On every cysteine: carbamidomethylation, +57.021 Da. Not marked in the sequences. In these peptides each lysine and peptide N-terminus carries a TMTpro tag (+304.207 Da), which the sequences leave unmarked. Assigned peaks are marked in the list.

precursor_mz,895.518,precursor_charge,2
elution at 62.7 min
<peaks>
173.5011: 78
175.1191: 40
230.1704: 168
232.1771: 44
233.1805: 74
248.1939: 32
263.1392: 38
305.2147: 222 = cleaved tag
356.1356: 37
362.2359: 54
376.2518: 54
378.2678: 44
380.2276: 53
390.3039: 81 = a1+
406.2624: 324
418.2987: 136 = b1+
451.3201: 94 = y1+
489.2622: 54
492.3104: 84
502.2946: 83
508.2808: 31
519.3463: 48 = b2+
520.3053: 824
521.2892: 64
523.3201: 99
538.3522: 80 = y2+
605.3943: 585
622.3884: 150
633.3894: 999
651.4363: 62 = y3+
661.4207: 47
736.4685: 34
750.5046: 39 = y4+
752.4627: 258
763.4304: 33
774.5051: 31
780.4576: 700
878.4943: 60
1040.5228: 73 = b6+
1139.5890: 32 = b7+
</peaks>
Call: ITYNEDVLSK
Assignment confidence: 0.90
Modified residues: only the fixed ones
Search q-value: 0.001
Source protein: E3 ubiquitin-protein ligase ZNRF2 (Znrf2, M0RBD9)
Residues whose order the peaks leave open: Y3-D6

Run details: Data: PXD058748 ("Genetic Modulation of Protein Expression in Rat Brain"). The sample was taken from Rattus norvegicus. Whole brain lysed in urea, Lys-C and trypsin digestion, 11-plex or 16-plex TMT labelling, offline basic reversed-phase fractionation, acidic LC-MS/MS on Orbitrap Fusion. For digestion, trypsin was used. The fragmentation method was HCD, and the measurements were made on Orbitrap Fusion.